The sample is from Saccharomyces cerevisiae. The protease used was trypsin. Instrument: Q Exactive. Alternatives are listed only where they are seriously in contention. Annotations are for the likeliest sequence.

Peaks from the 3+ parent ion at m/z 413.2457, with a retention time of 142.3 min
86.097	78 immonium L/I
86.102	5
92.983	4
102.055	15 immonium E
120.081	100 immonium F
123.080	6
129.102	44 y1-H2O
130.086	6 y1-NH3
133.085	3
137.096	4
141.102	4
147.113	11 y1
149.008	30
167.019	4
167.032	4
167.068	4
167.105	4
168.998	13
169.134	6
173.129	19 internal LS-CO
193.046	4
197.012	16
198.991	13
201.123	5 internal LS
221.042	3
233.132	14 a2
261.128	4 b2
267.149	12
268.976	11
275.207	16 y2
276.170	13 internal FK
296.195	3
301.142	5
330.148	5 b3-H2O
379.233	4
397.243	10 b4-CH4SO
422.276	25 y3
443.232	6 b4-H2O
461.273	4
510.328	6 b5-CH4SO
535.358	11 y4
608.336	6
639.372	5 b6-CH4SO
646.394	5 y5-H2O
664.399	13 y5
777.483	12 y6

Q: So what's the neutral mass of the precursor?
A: 1236.715 Da [(m/z − 1.00728) × 3].

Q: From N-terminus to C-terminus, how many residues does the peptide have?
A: The peptide has 10 residues.

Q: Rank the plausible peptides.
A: M[+15.9949]LSILEIFKK
Probability: 0.99

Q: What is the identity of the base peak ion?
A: Identity of m/z 120.081: immonium F - the immonium ion of phenylalanine.

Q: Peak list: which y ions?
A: y1, y2, y3, y4, y5 and y6.

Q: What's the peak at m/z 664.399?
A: That's y5 at m/z 664.399, in other words the last 5 residues (EIFKK), charge 1+.

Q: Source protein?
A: Ribonucleases P/MRP protein subunit POP6 (POP6, P53218), residues 91 to 100.